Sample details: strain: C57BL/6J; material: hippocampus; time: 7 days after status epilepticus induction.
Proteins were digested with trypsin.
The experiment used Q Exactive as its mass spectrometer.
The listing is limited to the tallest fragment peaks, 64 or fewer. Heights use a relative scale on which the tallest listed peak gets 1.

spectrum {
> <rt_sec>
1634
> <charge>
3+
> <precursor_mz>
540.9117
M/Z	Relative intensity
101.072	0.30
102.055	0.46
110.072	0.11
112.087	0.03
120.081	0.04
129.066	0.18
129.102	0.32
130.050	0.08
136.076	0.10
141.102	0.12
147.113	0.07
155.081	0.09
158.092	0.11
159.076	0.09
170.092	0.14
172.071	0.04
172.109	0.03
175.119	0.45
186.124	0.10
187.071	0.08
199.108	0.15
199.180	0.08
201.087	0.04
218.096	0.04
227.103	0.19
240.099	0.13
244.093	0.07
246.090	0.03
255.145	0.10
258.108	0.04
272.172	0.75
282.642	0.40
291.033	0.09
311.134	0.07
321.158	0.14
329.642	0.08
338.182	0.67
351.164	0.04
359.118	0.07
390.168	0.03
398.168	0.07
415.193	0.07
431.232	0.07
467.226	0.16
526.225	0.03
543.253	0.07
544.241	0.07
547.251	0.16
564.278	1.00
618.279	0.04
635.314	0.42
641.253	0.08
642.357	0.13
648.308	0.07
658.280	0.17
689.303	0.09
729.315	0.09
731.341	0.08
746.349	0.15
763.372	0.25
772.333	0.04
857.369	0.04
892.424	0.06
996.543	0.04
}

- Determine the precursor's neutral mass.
  1619.713 Da [(m/z − 1.00728) × 3].

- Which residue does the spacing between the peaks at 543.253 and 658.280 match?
  The match is aspartate (D): gap 115.027, residue mass 115.027.

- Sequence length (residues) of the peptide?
  The peptide has 14 residues.

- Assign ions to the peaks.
  175.119 (y1), 338.182 (y2), 467.226 (y3), 564.278 (y4), 282.642 (y4^2), 635.314 (y5), 763.372 (y6), 892.424 (y7), 172.071 (b2), 415.193 (b4), 543.253 (b5), 658.280 (b6), 329.642 (b6^2), 729.315 (b7), 158.092 (y1-NH3), 321.158 (y2-NH3), 547.251 (y4-NH3), 746.349 (y6-NH3), 398.168 (b4-NH3), 526.225 (b5-NH3), 641.253 (b6-NH3), 272.172 (a3), 159.076 (int. DA-CO), 186.124 (int. GK), 187.071 (int. DA), 199.108 (int. PE-CO), 201.087 (int. AE), 227.103 (int. PE), 240.099 (int. EQ-H2O), 244.093 (int. DQ), 258.108 (int. EQ), 359.118 (int. DQD), 390.168 (int. PEY), 101.072 (immonium Q), 102.055 (immonium E), 112.087 (immonium R-NH3), 136.076 (immonium Y)

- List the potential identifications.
  NGKDQDAEQAPEYR
Conf.: very high
Not ruled out: -

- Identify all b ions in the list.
  b2, b4, b5, b6 and b7.

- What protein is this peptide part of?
  Myelin-oligodendrocyte glycoprotein (Mog, Q61885), residues 81 to 94.